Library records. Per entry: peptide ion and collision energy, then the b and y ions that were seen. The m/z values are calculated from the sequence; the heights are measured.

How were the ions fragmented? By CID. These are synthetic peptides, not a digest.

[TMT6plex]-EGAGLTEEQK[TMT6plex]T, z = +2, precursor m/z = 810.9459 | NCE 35
359.213[81] = b1
416.234[51] = b2
432.237[2] = y5^2+
477.323[49] = y2
487.271[76] = b3
544.293[76] = b4
605.382[81] = y3
631.843[8] = y10^2+
657.377[78] = b5
734.425[100] = y4
758.425[49] = b6
863.467[42] = y5
887.467[61] = b7
964.515[75] = y6
1016.510[69] = b8
1077.599[14] = y7
1134.620[41] = y8
1144.568[37] = b9
1205.657[10] = y9
1262.679[34] = y10

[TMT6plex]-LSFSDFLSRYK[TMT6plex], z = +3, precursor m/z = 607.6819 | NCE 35
343.254[5] = b1
376.276[9] = y1
391.740[1] = y4^2+
430.286[3] = b2
448.282[1] = y5^2+
521.816[100] = y6^2+
539.339[15] = y2
577.355[2] = b3
579.329[2] = y7^2+
622.845[2] = y8^2+
641.853[4] = b9^2+
664.387[2] = b4
696.380[3] = y9^2+
723.385[4] = b10^2+
739.896[11] = y10^2+
779.414[64] = b5
782.472[1] = y4
926.482[8] = b6
1039.566[2] = b7

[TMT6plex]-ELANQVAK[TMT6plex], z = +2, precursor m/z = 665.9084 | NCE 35
337.724[3] = y4^2+
359.213[25] = b1
376.276[36] = y1
430.264[1] = y6^2+
447.313[32] = y2
472.297[19] = b2
486.806[2] = y7^2+
543.334[15] = b3
546.381[22] = y3
657.377[100] = b4
674.440[6] = y4
785.435[22] = b5
788.483[17] = y5
859.520[24] = y6
884.504[23] = b6
955.541[18] = b7
972.604[33] = y7

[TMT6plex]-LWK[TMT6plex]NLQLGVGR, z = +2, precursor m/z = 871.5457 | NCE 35
315.190[22] = y6^2+
331.209[4] = y3
343.254[48] = b1
388.230[30] = y4
428.754[4] = y8^2+
501.314[57] = y5
529.334[17] = b2
557.363[17] = b5^2+
607.383[26] = y9^2+
621.392[100] = b6^2+
629.373[26] = y6
677.934[52] = b7^2+
700.422[26] = y10^2+
706.445[91] = b8^2+
742.457[39] = y7
755.979[83] = b9^2+
784.490[52] = b10^2+
856.500[70] = y8
886.591[30] = b3
1000.634[30] = b4
1113.719[26] = b5
1213.758[43] = y9
1241.777[74] = b6
1354.861[26] = b7
1399.837[87] = y10
1411.883[22] = b8
1510.951[22] = b9
1567.972[30] = b10

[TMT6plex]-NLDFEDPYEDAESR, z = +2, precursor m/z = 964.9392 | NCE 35
344.213[16] = b1
391.194[2] = y3
462.231[38] = y4
572.324[100] = b3
577.258[17] = y5
706.300[9] = y6
793.336[2] = y13^2+
848.435[42] = b5
869.364[2] = y7
966.416[59] = y8
1081.443[12] = y9
1210.486[4] = y10
1223.578[7] = b8
1352.621[9] = b9
1357.554[42] = y11
1467.648[26] = b10
1472.581[8] = y12
1538.685[2] = b11
1585.665[6] = y13
1667.727[10] = b12
1754.759[3] = b13

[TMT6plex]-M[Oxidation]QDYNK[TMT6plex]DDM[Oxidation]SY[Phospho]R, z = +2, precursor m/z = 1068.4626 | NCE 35
377.206[2] = b1
418.149[2] = y2
441.639[10] = y6^2+
505.264[8] = b2
620.291[71] = b3
627.831[1] = b6^2+
652.216[62] = y4
677.289[2] = y8^2+
685.345[5] = b7^2+
742.858[2] = b8^2+
758.821[8] = y9^2+
767.243[87] = y5
783.354[5] = b4
816.334[3] = y10^2+
859.892[2] = b10^2+
880.363[1] = y11^2+
882.270[9] = y6
897.397[4] = b5
981.407[6] = b11^2+
1239.528[7] = y7
1254.655[13] = b6
1353.571[6] = y8
1369.682[100] = b7
1484.709[73] = b8
1516.634[62] = y9
1631.745[11] = b9
1961.806[2] = b11